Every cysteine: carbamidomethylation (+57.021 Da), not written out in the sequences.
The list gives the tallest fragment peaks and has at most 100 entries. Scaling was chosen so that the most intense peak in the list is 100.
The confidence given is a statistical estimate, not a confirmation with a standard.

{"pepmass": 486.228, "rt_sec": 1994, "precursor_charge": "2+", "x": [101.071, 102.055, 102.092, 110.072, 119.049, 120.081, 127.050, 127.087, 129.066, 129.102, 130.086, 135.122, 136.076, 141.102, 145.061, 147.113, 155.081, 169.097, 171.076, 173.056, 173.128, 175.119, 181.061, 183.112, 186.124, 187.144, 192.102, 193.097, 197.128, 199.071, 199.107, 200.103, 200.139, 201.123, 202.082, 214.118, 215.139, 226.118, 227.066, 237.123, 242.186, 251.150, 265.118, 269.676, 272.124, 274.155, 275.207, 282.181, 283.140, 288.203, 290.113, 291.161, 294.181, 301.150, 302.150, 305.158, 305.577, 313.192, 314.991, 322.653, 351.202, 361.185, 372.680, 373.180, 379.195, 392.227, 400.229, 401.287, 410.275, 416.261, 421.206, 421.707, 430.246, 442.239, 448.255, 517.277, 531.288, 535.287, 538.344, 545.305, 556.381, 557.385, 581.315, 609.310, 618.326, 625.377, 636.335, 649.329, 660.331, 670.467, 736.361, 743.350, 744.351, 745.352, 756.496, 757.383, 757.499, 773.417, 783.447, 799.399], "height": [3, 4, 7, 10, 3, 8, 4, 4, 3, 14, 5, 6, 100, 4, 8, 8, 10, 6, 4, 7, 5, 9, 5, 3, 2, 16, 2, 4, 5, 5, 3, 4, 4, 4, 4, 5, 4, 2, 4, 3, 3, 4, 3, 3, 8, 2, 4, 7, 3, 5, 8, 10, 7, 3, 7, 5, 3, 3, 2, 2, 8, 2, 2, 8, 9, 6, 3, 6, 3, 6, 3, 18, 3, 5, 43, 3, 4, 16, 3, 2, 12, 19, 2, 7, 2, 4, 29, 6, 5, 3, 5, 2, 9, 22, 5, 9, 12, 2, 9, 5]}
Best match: DGYTSPGFK, 99%
Theoretical neutral mass: 970.4396 Da | Intensity explained: 38% | From protein: Collagen alpha-1(XII) chain (Col12a1, Q60847) | Position in protein: 2516-2524 | Protein's organism: Mus musculus | Cleavage: one end was not made by the enzyme
What each peak is:
120.081: imm(F)
129.102: y1-H2O
130.086: y1-NH3
136.076: imm(Y)
145.061: a2
147.113: y1
173.056: b2
294.181: y2
302.150: internal PGF
351.202: y3
430.246: y4-H2O
448.255: y4
517.277: y5-H2O
535.287: y5
618.326: y6-H2O
636.335: y6
799.399: y7

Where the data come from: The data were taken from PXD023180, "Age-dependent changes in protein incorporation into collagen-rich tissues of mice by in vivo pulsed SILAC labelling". The sample comes from Mus musculus. Sample conditions: treatment: pulsed SILAC heavy lysine diet. Enzyme used for proteolysis: trypsin. Frag. method: HCD.